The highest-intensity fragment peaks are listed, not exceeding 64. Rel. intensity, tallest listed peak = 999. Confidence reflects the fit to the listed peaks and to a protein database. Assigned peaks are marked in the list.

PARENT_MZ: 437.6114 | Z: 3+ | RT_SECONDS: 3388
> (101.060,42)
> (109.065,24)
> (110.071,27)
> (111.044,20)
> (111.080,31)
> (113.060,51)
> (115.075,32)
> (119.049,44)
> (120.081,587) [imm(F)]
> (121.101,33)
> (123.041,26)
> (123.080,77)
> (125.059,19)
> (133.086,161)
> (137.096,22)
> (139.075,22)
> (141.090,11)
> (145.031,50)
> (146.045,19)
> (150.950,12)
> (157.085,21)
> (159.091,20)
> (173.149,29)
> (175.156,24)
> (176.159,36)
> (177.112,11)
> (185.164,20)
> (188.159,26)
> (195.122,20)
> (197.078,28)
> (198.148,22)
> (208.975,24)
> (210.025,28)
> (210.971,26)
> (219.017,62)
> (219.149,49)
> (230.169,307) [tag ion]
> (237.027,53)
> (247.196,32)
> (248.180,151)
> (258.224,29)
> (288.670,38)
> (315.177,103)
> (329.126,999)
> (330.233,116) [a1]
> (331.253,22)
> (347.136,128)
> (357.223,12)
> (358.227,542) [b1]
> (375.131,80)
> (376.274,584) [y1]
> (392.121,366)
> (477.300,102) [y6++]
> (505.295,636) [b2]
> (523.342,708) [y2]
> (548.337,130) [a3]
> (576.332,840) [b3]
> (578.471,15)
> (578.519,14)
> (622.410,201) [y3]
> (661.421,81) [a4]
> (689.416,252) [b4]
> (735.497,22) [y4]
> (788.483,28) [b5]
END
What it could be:
  [+229.1629]-QFAIVFK[+229.1629] [99%]
Modifications: a TMT 6/10/11-plex tag on the N-terminus and a TMT 6/10/11-plex tag on K7; Elemental formula: C59[13C]8H105N11[15N]2O13; Mass error: -3.1 ppm; Bonds covered: 6 of 6; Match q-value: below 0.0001; Order taken from the database: none

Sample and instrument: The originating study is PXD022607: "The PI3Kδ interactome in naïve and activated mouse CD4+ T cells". Organism(s): Mus musculus. The sample: material: CD4+ T cell blasts; extract: streptavidin affinity purification; mixed: p110δ-AviTag vs control pull-down, unstimulated vs TCR-stimulated. Digestion protease: trypsin. Mass spectrometer: Q Exactive Plus. Fragmentation method: HCD.